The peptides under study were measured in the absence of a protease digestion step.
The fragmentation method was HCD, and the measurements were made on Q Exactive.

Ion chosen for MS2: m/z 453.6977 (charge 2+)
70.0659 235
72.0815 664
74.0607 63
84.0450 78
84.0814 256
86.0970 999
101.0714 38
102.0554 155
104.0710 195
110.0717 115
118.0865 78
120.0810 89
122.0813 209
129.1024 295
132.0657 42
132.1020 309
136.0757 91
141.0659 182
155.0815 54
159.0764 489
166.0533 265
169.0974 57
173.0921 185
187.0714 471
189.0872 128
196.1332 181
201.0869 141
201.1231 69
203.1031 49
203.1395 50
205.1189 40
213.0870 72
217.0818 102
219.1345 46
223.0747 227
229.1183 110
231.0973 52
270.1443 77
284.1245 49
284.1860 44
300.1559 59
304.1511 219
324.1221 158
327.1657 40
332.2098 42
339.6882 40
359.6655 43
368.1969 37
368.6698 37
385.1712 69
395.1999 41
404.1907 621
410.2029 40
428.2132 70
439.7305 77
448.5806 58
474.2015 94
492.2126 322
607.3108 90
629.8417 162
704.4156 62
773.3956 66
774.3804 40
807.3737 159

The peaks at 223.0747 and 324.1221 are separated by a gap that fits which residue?
The interval measures 101.0474 and matches threonine (T), residue mass 101.0477.

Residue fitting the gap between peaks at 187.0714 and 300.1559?
That is a gap of 113.0845, so it matches leucine or isoleucine (L/I) (residue mass 113.0841).

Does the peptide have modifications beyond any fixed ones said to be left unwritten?
Yes. The peptide carries the following: oxidation on M9.

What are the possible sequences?
  GEIDPATGM[Oxidation] - firm, 99%

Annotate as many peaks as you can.
86.0970  imm(L/I)
159.0764  a2
187.0714  b2
492.2126  y5
166.0533  y1
70.0659  imm(P)
223.0747  y2
324.1221  y3
102.0554  imm(E)
474.2015  y5-H2O
84.0450  imm(E-H2O)
270.1443  internal-PAT
428.2132  y5-CH4SO
385.1712  internal-DPAT
74.0607  imm(T)
300.1559  b3
284.1245  internal-DPA
327.1657  internal-PATG